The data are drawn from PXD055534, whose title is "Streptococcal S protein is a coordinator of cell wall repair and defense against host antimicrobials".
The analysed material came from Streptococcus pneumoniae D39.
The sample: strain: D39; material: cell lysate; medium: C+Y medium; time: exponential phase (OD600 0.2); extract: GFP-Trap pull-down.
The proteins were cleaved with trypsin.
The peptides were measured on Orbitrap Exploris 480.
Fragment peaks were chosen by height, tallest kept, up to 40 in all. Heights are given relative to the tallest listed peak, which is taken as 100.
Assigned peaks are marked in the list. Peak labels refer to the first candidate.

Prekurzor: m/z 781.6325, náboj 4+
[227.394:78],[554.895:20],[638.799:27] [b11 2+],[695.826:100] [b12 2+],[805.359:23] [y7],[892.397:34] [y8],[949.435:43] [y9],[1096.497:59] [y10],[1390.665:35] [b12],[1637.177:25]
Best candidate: TLHMLHIDEGENPVSIQLFGSDEDSLAR
Reliability: 60%
Alternatives: none close
Observed mass: 3122.501 Da